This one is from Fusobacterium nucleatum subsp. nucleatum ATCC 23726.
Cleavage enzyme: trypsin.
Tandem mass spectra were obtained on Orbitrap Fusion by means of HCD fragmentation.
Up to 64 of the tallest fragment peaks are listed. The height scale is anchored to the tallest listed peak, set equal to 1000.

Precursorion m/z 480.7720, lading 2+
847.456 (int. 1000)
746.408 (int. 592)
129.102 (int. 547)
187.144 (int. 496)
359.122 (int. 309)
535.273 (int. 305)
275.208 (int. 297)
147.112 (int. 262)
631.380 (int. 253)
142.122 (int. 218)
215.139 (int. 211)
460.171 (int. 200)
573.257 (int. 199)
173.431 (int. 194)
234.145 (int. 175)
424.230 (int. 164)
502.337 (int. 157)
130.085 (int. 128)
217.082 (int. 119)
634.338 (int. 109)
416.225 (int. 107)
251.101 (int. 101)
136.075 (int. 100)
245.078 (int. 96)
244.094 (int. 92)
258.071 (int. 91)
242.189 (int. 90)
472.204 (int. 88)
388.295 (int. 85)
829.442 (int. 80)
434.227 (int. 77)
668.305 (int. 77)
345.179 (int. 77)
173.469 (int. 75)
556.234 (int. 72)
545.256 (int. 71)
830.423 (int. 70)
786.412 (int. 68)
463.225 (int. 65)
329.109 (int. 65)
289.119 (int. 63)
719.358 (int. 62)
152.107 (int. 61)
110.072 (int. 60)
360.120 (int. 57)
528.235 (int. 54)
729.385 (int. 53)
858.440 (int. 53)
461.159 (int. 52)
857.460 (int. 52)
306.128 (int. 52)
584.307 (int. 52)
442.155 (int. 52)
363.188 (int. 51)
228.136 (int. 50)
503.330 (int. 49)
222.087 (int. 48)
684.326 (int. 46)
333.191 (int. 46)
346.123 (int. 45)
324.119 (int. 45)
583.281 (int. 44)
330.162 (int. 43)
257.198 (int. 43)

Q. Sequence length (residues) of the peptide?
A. It contains 8 residues.

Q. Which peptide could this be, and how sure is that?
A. ITDENLKK
ID confidence: 99%

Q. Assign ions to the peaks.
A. 847.456 = y7; 746.408 = y6; 129.102 = y1-18; 187.144 = a2; 359.122 = internal DEN; 275.208 = y2; 147.112 = y1; 631.380 = y5; 215.139 = b2; 460.171 = internal TDEN; 573.257 = b5; 424.230 = y7(2+); 502.337 = y4; 130.085 = y1-17; 217.082 = internal TD; 245.078 = internal DE; 244.094 = internal EN; 242.189 = internal LK; 472.204 = internal DENL; 388.295 = y3; 829.442 = y7-18; 556.234 = b5-17; 545.256 = a5; 830.423 = y7-17; 729.385 = y6-17; 228.136 = internal NL; 346.123 = internal TDE; 330.162 = b3; 257.198 = y2-18

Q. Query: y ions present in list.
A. y1, y2, y3, y4, y5, y6 and y7.

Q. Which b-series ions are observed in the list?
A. b2, b3 and b5.

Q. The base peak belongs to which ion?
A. The peak at m/z 847.456 is the ion y7, which here means the last 7 residues (TDENLKK), charge 1+.